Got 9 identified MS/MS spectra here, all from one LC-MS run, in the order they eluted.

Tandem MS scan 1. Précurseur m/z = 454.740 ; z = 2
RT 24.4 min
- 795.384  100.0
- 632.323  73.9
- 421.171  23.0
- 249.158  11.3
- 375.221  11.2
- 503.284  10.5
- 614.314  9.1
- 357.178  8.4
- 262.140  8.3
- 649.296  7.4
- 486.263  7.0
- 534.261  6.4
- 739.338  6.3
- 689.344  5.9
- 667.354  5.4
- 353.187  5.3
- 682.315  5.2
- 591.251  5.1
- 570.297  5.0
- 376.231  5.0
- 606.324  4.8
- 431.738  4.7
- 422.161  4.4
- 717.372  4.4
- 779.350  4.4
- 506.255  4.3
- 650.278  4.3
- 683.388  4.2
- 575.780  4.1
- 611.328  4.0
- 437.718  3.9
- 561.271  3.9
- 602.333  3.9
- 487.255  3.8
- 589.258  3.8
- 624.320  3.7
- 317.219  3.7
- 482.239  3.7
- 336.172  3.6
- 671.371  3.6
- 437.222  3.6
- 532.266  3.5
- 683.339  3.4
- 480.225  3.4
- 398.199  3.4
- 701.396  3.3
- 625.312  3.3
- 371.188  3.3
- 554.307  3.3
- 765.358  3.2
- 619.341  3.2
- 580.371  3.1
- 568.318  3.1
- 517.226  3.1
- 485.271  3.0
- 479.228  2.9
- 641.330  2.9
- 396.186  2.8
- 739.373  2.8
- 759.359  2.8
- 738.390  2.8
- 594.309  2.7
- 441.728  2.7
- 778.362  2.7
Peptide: IYEQIDK (confidence 0.99)
What each peak is: 795.384 is y(6) | 632.323 is y(5) | 421.171 is int(YEQ) | 249.158 is a(2) | 375.221 is y(3) | 503.284 is y(4) | 614.314 is y(5)-H2O | 357.178 is int(QID) | 262.140 is y(2) | 486.263 is y(4)-NH3 | 534.261 is b(4) | 398.199 is y(6)++ | 517.226 is b(4)-NH3 | 485.271 is y(4)-H2O | 778.362 is y(6)-NH3

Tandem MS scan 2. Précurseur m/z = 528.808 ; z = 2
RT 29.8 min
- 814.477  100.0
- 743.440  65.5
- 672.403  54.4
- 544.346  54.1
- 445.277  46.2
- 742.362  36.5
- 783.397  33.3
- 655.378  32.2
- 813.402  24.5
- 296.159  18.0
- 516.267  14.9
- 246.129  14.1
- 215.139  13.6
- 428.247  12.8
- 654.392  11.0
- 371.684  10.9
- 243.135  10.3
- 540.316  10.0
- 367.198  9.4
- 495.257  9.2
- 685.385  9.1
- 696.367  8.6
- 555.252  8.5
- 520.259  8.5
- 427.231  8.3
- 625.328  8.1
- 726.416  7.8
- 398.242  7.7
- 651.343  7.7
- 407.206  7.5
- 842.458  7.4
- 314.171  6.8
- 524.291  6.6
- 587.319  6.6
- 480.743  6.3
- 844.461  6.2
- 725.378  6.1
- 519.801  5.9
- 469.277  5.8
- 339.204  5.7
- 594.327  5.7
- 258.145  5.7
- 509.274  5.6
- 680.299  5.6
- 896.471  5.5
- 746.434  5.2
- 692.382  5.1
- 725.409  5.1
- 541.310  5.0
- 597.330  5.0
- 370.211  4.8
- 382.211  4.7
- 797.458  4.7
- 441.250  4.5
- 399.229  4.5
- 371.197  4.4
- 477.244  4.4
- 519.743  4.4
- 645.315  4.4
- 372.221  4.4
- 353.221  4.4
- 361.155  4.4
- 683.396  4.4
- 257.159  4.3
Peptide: ELAAQVGIQK (confidence 0.99)
What each peak is: 814.477 is y(8) | 743.440 is y(7) | 672.403 is y(6) | 544.346 is y(5) | 445.277 is y(4) | 655.378 is y(6)-NH3 | 296.159 is b(3)-H2O | 215.139 is a(2) | 428.247 is y(4)-NH3 | 243.135 is b(2) | 367.198 is b(4)-H2O | 495.257 is b(5)-H2O | 726.416 is y(7)-NH3 | 398.242 is int(QVGI) | 651.343 is b(7)-H2O | 314.171 is b(3) | 519.801 is precursor-H2O++ | 594.327 is b(6)-H2O | 258.145 is y(2)-NH3 | 370.211 is int(AAQV) | 797.458 is y(8)-NH3 | 399.229 is y(8)-NH3++ | 372.221 is y(7)++ | 257.159 is y(2)-H2O

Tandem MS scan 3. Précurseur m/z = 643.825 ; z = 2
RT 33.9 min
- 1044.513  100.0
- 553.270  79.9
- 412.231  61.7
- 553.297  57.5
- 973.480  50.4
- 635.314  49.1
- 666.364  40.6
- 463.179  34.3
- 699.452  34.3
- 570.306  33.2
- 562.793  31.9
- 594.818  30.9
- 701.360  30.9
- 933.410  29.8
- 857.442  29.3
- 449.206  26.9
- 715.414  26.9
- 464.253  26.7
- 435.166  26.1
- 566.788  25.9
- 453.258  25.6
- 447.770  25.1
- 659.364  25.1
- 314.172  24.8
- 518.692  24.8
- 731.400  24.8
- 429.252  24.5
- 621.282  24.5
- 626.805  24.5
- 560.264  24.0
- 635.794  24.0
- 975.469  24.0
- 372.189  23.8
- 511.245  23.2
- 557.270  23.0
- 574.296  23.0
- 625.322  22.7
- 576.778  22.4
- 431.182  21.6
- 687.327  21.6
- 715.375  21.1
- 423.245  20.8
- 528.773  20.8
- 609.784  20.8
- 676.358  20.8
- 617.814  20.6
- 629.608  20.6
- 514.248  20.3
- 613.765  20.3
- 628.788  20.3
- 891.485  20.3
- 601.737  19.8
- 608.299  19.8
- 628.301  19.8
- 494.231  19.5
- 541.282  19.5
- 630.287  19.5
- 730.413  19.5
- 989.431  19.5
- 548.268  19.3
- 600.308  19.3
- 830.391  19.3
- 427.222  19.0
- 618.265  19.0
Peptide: IEAGSYIYNTR (confidence 0.90)
What each peak is: 1044.513 is y(9) | 553.270 is y(4) | 973.480 is y(8) | 635.314 is precursor-NH3++ | 666.364 is y(5) | 314.172 is b(3) | 621.282 is b(6) | 514.248 is y(9)-NH3++

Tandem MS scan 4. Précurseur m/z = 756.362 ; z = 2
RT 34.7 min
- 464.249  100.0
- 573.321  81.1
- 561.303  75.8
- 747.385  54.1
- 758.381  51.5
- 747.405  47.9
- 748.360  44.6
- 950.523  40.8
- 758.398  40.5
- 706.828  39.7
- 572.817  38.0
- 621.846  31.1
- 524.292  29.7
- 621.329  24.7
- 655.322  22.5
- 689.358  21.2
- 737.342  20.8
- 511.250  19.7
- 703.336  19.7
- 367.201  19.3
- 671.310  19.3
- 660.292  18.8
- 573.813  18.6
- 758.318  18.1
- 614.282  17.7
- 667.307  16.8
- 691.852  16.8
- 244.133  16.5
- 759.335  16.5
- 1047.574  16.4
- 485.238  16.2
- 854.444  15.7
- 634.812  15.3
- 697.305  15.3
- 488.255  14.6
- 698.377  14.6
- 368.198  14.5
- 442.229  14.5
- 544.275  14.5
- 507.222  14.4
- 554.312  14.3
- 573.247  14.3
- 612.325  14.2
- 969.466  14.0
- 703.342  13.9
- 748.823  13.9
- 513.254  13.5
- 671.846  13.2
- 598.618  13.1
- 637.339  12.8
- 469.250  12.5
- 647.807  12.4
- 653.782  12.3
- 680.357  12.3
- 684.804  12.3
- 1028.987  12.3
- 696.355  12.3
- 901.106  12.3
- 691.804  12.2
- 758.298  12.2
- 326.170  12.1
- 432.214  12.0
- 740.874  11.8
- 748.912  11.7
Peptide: VPEGNYYAAVEGSR (confidence 0.90)
What each peak is: 706.828 is y(13)++ | 689.358 is y(7) | 660.292 is b(6) | 326.170 is b(3)

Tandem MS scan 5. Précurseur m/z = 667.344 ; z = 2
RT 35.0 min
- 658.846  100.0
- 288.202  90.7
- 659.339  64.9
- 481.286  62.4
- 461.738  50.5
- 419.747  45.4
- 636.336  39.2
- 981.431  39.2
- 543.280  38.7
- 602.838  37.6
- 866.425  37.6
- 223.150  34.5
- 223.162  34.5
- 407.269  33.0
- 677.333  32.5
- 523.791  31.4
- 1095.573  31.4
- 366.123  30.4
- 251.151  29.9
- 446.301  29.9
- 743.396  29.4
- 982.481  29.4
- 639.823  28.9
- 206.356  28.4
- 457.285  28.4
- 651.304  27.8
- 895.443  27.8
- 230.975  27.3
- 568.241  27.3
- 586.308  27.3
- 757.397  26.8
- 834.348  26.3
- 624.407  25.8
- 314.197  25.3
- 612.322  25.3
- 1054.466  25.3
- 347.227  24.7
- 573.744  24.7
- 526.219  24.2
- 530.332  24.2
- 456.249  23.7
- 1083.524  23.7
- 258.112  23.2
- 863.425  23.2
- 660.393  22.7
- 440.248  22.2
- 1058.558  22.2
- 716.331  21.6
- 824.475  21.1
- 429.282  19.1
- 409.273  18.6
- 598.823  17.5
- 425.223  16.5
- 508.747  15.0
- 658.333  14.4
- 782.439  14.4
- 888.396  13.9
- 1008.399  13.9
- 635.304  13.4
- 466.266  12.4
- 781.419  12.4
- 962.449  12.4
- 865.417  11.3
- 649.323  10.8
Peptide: HLTSDYSLEIR (confidence 0.90)
What each peak is: 288.202 is y(2) | 251.151 is b(2) | 982.481 is y(8) | 895.443 is y(7) | 530.332 is y(4) | 1083.524 is y(9) | 598.823 is y(10)++ | 658.333 is precursor-H2O++

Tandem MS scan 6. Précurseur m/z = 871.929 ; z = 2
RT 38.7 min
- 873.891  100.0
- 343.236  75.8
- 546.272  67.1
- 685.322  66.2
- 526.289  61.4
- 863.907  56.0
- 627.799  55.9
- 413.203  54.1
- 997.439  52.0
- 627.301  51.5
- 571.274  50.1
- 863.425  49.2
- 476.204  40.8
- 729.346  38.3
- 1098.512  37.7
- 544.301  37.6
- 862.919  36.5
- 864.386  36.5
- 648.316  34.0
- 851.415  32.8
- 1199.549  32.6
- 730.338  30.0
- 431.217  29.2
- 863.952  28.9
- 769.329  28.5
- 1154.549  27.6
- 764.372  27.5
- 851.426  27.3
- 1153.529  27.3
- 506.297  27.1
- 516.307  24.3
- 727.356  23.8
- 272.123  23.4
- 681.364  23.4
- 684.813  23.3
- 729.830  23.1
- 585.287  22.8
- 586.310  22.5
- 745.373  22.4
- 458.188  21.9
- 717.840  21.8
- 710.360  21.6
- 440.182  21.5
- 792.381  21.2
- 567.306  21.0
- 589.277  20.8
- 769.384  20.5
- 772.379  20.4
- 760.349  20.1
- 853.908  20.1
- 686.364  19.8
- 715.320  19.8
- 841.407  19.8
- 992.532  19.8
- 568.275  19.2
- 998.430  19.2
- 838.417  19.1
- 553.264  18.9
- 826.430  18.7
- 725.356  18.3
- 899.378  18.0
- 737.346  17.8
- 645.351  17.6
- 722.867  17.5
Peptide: LSETITAEDNYYPVK (confidence 0.90)
What each peak is: 343.236 is y(3) | 526.289 is b(5)-H2O | 413.203 is b(4)-H2O | 863.425 is precursor-NH3++ | 1098.512 is y(9) | 544.301 is b(5) | 862.919 is precursor-H2O++ | 648.316 is y(11)-NH3++ | 1199.549 is y(10) | 431.217 is b(4) | 506.297 is y(4) | 516.307 is a(5) | 645.351 is b(6)
Looks chimeric with: GTDTTIGVVEGM[Oxidation]QFDR (2+, m/z 871.41): 476.204 is b(5) | 745.373 is b(8) | 769.329 is y(6) | 1153.529 is y(10)

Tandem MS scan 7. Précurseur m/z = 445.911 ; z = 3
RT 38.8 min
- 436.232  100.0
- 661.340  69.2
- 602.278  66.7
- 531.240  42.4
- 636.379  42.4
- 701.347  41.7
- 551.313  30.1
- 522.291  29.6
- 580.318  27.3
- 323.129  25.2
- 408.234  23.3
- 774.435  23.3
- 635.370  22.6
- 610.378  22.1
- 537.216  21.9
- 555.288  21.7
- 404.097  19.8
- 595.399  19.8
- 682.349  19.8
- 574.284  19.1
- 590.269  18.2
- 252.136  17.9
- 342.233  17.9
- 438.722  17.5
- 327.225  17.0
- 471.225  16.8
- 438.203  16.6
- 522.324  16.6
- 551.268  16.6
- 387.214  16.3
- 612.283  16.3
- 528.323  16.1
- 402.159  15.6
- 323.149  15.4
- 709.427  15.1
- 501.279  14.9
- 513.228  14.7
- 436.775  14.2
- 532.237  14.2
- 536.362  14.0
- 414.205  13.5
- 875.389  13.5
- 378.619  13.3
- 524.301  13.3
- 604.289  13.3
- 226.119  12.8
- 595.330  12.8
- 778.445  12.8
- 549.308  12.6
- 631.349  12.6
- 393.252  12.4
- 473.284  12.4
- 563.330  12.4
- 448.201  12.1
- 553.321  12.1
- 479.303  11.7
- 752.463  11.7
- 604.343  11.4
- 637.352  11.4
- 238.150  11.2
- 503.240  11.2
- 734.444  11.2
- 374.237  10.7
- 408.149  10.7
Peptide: KGESEAVIEVFK (confidence 0.90)
What each peak is: 602.278 is b(6) | 531.240 is b(5) | 701.347 is b(7) | 522.291 is y(4) | 635.370 is y(5) | 574.284 is a(6) | 513.228 is b(5)-H2O | 393.252 is y(3) | 734.444 is y(6)

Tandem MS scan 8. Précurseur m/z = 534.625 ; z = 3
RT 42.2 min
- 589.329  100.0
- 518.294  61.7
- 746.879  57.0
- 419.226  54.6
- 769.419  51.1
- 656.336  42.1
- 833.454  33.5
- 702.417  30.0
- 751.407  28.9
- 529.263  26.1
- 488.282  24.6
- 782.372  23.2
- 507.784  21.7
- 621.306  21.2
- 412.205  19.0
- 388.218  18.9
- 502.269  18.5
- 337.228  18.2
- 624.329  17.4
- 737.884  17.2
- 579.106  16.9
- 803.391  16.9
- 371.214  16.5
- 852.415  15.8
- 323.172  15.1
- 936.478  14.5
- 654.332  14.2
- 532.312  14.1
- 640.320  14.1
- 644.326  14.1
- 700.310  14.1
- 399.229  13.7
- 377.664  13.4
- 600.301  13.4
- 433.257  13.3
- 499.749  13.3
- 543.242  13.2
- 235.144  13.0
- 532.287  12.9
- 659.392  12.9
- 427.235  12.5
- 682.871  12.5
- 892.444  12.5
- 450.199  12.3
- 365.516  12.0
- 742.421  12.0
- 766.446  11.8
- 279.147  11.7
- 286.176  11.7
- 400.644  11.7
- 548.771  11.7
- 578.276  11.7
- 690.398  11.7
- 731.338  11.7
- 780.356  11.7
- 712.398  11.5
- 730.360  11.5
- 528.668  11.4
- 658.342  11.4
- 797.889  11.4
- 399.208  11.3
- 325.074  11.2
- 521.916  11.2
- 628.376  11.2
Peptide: TLQQQGIMIAVASNK (confidence 0.90)
What each peak is: 589.329 is y(6) | 518.294 is y(5) | 419.226 is y(4) | 769.419 is b(7) | 656.336 is b(6) | 833.454 is y(8) | 702.417 is y(7) | 751.407 is b(7)-H2O

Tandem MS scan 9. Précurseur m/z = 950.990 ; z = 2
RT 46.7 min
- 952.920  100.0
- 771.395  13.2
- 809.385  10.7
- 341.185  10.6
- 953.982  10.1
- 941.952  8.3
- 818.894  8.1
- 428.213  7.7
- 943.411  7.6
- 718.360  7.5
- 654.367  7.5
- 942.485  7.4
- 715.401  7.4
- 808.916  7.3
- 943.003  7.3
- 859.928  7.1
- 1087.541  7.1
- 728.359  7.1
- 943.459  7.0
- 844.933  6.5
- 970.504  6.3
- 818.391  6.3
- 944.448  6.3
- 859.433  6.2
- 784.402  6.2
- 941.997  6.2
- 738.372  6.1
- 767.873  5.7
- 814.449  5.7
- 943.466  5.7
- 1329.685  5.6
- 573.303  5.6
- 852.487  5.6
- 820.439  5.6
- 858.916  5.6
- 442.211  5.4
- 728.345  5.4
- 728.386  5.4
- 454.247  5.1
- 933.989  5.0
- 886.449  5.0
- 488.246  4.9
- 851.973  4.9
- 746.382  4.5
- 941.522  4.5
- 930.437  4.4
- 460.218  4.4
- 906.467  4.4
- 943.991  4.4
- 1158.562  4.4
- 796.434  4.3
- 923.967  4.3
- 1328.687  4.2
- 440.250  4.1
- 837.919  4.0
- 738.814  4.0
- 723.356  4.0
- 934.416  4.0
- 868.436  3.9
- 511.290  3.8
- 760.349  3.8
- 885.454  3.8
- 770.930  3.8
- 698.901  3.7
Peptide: AGMTVIGLATTNPEEQIR (confidence 0.90)
What each peak is: 771.395 is y(6) | 942.485 is precursor-NH3++ | 1087.541 is y(9) | 941.997 is precursor-H2O++ | 814.449 is b(9) | 1329.685 is y(12) iso1 | 573.303 is b(6) | 442.211 is b(5)-H2O | 460.218 is b(5) | 906.467 is y(17)-H2O++ | 1158.562 is y(10) | 796.434 is b(9)-H2O | 1328.687 is y(12) | 885.454 is y(7) | 770.930 is y(14)++

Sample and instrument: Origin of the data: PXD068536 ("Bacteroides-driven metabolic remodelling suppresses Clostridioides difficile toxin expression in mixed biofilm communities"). The sample is from Phocaeicola dorei CL02T00C15. The study asks how Bacteroides species change Clostridioides difficile toxin expression in mixed biofilms. Proteomics compares Phocaeicola (Bacteroides) dorei biofilms grown alone with biofilms co-cultured with C. difficile, three biological replicates each. Sample details: strain: CL02T00C15; medium: SAB+ broth. Enzyme: trypsin. Measured on timsTOF Pro.